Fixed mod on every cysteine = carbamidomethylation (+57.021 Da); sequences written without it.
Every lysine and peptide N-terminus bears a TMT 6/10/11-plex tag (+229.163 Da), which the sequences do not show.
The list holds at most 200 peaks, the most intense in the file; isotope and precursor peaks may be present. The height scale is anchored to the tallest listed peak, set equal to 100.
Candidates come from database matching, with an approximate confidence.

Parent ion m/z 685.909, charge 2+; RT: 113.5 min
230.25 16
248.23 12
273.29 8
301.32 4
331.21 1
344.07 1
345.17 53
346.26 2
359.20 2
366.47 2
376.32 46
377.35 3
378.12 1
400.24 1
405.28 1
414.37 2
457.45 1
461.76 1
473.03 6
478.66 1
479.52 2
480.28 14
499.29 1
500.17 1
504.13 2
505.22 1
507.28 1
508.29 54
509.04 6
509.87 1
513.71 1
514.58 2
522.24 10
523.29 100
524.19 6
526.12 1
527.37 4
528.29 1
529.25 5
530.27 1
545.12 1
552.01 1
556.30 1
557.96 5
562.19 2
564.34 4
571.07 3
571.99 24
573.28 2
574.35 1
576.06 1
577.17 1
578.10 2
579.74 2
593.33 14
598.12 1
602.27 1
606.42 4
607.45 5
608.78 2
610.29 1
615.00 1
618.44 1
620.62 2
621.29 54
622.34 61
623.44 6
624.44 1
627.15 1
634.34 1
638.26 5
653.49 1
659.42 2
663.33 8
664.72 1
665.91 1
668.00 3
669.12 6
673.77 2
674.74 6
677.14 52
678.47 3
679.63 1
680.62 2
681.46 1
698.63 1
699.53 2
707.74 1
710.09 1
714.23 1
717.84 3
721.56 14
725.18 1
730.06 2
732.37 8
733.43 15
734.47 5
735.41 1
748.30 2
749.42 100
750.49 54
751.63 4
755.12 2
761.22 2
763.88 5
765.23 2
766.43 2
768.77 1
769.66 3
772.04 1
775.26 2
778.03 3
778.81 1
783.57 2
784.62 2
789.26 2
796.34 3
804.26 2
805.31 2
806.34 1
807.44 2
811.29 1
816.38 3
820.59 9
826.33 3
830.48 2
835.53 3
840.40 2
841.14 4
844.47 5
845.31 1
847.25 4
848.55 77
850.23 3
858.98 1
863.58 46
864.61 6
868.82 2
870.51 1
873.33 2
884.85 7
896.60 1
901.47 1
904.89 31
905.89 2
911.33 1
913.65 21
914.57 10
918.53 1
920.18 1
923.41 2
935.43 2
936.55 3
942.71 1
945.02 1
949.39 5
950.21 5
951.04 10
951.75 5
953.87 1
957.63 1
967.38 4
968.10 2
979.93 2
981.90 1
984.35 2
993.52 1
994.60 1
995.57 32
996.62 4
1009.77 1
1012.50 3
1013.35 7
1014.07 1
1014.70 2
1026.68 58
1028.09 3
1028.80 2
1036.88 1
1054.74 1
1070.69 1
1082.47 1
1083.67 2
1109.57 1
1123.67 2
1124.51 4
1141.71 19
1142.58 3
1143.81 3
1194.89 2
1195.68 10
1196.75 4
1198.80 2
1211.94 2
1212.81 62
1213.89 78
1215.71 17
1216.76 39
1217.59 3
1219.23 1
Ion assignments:
345.17 → b(1)
376.32 → y(1)
377.35 → y(1) 13C
480.28 → a(2)
508.29 → b(2)
523.29 → y(2)
524.19 → y(2) 13C
593.33 → a(3)
621.29 → b(3)
622.34 → y(3)
623.44 → y(3) 13C
677.14 → parent-H2O^2
732.37 → b(4)-NH3
733.43 → y(4)-NH3
734.47 → y(4)-NH3 13C
749.42 → b(4)
750.49 → y(4)
751.63 → y(4) 13C
820.59 → a(5)
830.48 → b(5)-H2O
848.55 → b(5)
863.58 → y(5)
864.61 → y(5) 13C
995.57 → b(6)
996.62 → b(6) 13C
1026.68 → y(6)
Top hit: DYLQVFK, 99%
Modifications: only the fixed ones; Molecular formula: C60[13C]8H105N11[15N]2O16; Theoretical neutral mass: 1369.8011 Da; Explained intensity: 55%; Backbone bonds with an ion: 6 of 6; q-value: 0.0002; Protein match: Plant auxin-responsive GH3 (PAPYR_1799, A0ABQ8UTE5); Organism: Paratrimastix pyriformis; Precursor neutral mass: 1369.803 Da

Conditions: Sample origin: Paratrimastix pyriformis. Enzyme: trypsin. How were the spectra acquired? On Orbitrap Fusion, using CID. MS2 resolution: low (0.5 m/z tolerance).